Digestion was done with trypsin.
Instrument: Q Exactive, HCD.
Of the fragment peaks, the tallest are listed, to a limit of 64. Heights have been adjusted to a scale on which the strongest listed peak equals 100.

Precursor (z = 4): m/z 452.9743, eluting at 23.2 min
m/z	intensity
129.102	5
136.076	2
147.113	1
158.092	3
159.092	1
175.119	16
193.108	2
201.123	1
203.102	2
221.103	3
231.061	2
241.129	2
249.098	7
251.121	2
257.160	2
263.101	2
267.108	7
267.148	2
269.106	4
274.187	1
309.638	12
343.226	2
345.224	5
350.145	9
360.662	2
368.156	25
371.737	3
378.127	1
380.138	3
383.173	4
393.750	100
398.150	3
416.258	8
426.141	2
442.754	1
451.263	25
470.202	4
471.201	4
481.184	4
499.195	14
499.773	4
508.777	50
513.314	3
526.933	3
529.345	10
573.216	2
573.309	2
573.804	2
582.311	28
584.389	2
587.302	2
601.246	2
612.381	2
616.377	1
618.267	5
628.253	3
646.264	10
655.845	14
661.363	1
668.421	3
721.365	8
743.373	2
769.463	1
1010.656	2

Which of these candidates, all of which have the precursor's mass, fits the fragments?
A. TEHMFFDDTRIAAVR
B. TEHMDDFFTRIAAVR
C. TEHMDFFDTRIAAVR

The answer is A, TEHMFFDDTRIAAVR.

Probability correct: 0.99
Peak labels: 158.092 y1-NH3, 175.119 y1, 203.102 a2, 231.061 int DD, 249.098 int EH-H2O, 257.160 y2-NH3, 263.101 int FD, 267.108 int EH, 269.106 int HM, 274.187 y2, 343.226 y6²⁺, 345.224 y3, 350.145 b3-H2O, 368.156 b3, 378.127 int FDD, 380.138 int EHM-H2O, 393.750 y7²⁺, 398.150 int EHM, 416.258 y4, 442.754 y8-NH3²⁺, 451.263 y8²⁺, 471.201 a4, 481.184 b4-H2O, 499.195 b4, 499.773 y9-H2O²⁺, 508.777 y9²⁺, 526.933 y13³⁺, 529.345 y5, 573.309 y10-H2O²⁺, 573.804 y10-NH3²⁺, 582.311 y10²⁺, 618.267 a5, 628.253 b5-H2O, 646.264 b5, 655.845 y11²⁺, 668.421 y6-NH3, 721.365 y12²⁺, 769.463 y7-NH3